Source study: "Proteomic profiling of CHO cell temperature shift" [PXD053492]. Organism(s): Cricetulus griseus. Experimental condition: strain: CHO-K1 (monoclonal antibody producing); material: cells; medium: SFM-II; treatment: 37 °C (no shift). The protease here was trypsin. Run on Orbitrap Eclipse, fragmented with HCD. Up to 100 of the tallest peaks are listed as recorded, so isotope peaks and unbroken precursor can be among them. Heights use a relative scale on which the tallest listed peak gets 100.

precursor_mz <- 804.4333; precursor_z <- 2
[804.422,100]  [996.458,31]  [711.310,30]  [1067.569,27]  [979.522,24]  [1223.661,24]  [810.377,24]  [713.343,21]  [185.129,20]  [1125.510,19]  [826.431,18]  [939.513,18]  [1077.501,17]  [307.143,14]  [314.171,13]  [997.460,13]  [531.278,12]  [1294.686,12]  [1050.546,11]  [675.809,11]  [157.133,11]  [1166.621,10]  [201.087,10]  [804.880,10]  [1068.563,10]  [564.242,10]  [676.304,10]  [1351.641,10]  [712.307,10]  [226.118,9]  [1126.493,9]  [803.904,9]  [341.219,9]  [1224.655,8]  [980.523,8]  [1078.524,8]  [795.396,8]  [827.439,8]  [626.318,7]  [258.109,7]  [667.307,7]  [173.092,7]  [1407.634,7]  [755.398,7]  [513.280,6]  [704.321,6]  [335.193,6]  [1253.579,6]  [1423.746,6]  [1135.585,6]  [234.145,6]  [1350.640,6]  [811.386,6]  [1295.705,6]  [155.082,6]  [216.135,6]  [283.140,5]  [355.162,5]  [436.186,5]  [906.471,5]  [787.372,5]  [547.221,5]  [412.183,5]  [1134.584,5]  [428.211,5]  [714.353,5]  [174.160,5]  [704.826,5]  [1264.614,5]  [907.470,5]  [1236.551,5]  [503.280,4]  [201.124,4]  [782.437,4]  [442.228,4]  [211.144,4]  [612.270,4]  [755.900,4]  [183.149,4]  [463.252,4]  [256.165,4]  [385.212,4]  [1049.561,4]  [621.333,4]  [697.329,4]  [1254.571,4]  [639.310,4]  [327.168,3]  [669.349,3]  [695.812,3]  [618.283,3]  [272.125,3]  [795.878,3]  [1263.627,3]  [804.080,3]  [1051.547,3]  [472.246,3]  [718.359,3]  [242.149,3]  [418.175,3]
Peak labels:
y2 234.145
y3 335.193
y4 463.252
y5 626.318
y6 713.343
y7 826.431
y8 939.513
y9 1067.569
y10 1166.621
y11 1223.661
y12 1294.686
y13 1423.746
b2 185.129
b3 314.171
b4 385.212
b5 442.228
b7 669.349
b8 782.437
y2-18 216.135
y9-18 1049.561
y9-17 1050.546
a2 157.133
int. EAG 258.109
int. AEA 272.125
int. VQL 341.219
y6 iso1 714.353
y7 iso1 827.439
y9-17 iso1 1051.547
y9 iso1 1068.563
y11 iso1 1224.655
Call: LAEAGVQLLSYQTSK
Chance of being right: 0.99
Formula: C71H118N18O24
Species: Cricetulus griseus
Precursor neutral mass: 1606.852 Da
Cleavage: one end was not made by the enzyme